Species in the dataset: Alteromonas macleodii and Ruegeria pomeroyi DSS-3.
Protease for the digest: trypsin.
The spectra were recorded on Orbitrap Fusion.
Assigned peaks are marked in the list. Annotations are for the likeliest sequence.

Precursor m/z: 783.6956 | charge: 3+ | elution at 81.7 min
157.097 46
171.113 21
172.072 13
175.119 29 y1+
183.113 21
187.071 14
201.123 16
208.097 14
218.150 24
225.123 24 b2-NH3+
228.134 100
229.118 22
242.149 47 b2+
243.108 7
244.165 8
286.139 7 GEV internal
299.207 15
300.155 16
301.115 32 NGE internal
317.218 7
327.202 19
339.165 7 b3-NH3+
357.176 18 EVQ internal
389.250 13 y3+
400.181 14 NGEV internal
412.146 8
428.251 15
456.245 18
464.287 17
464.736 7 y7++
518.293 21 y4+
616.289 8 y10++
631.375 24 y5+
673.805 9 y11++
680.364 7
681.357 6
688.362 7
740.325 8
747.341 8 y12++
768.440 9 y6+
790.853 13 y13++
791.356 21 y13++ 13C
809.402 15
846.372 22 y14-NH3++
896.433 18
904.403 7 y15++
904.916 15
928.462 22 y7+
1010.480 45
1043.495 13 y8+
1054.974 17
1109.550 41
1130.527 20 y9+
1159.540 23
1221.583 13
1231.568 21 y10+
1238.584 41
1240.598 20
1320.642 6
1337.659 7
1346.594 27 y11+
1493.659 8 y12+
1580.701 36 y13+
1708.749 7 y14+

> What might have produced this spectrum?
{"LQNGEVQSFDTSDC(cam)HLETLR": "firm, 99%"}

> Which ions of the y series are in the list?
y1, y3, y4, y5, y6, y7, y8, y9, y10, y11, y12, y13, y14 and y15.

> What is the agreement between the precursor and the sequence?
Referenced to the computed m/z of 783.6974, the error is -2.3 ppm.